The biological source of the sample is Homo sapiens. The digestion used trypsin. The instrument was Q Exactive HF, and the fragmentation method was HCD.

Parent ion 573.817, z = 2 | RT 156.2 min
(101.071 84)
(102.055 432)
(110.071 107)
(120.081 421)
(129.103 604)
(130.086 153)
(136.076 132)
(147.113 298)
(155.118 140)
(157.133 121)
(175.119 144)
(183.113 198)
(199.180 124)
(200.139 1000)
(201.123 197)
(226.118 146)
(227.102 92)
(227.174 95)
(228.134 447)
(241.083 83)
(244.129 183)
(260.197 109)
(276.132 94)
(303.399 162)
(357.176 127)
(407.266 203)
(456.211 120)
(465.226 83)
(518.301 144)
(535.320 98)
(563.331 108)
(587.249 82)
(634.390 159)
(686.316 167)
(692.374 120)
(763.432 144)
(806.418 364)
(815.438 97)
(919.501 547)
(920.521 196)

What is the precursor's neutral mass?
M = (m/z − 1.00728) × 2 = 1145.619 Da.

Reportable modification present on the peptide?
No modifications to list.

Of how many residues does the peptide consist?
The peptide is 9 residues long.

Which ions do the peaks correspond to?
imm. Q at 101.071; imm. E at 102.055; imm. F at 120.081; y1 at 175.119; a2 at 200.139; b2 at 228.134; int. LNE at 357.176; y4 at 563.331; y5 at 692.374; y6 at 806.418; y7 at 919.501

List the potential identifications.
NILNELFQR [0.99]

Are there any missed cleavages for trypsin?
No missed cleavages.

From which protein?
Triple functional domain protein (TRIO, O75962), residues 1111 to 1119.